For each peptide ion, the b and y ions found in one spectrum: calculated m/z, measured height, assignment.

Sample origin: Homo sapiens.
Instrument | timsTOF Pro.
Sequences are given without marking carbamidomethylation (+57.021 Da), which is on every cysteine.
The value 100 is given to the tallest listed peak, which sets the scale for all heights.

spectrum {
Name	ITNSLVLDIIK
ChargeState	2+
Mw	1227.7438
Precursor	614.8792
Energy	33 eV
ProductMz|RelativeIntensity|label
1115.667|54.74|y10
1014.619|48.90|y9
900.576|100.00|y8
856.477|38.70|b8
813.544|84.67|y7
700.460|35.77|y6
628.366|43.80|b6
601.392|32.84|y5
529.298|59.86|b5
488.308|59.13|y4
416.214|89.06|b4
260.197|65.67|y2
}

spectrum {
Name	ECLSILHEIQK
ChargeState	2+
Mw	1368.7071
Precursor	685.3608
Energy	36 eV
ProductMz|RelativeIntensity|label
1223.609|38.72|b10
1095.550|42.75|b9
1080.641|25.00|y9
967.557|45.17|y8
880.525|89.50|y7
853.424|25.81|b7
654.357|52.44|y5
603.281|50.83|b5
517.298|89.50|y4
490.197|100.00|b4
403.165|66.94|b3
}

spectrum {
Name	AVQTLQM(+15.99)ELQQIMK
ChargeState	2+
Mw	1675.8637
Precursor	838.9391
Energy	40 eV
ProductMz|RelativeIntensity|label
1378.707|76.27|y11
1277.659|60.84|y10
1164.575|41.24|y9
1036.517|89.70|y8
1030.524|81.45|b9
917.440|63.92|b8
889.481|52.59|y7
760.439|64.94|y6
647.354|21.66|y5
641.362|52.59|b6
513.303|90.72|b5
400.219|100.00|b4
391.237|55.66|y3
}

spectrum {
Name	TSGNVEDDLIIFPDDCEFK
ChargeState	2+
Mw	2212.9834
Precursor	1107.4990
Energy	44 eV
ProductMz|RelativeIntensity|label
1304.637|24.79|b12
1170.514|39.26|y9
1157.568|19.84|b11
1057.430|55.37|y8
1044.484|29.76|b10
931.400|22.73|b9
910.361|100.00|y7
818.316|25.20|b8
813.308|58.25|y6
703.289|27.27|b7
698.281|40.92|y5
588.262|9.92|b6
459.220|10.74|b5
}

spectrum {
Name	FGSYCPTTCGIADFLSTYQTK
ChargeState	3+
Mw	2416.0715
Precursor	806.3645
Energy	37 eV
ProductMz|RelativeIntensity|label
1430.572|45.68|b13
1244.507|20.47|b11
1173.579|81.88|y10
1131.423|62.21|b10
1102.542|65.33|y9
1074.402|8.66|b9
987.515|51.95|y8
840.446|60.64|y7
813.324|14.17|b7
752.361|25.98|y13^2
727.362|43.31|y6
712.276|86.62|b6
640.330|100.00|y5
615.223|66.16|b5
}

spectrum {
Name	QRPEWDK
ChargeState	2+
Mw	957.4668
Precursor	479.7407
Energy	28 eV
ProductMz|RelativeIntensity|label
830.416|28.64|y6
812.369|100.00|b6
697.342|51.03|b5
674.314|29.17|y5
511.262|63.04|b4
448.219|62.50|y3
262.140|32.81|y2
}

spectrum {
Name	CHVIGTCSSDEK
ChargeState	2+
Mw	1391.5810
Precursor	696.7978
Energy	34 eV
ProductMz|RelativeIntensity|label
1117.440|52.54|b10
1095.499|54.25|y10
996.430|79.64|y9
883.346|87.30|y8
725.277|66.11|y6
668.318|72.02|b6
565.246|53.37|y5
510.249|21.19|b4
397.165|100.00|b3
298.097|43.21|b2
}

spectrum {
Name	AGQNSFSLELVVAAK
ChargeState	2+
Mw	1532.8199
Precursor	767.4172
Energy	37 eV
ProductMz|RelativeIntensity|label
1277.710|31.84|y12
1163.667|29.30|y11
1146.579|50.34|b11
1076.635|27.39|y10
1047.510|14.65|b10
929.567|57.32|y9
842.535|45.21|y8
805.384|35.03|b8
729.451|35.03|y7
692.300|100.00|b7
600.408|46.51|y6
487.324|12.10|y5
388.255|38.84|y4
371.167|54.15|b4
218.150|71.97|y2
}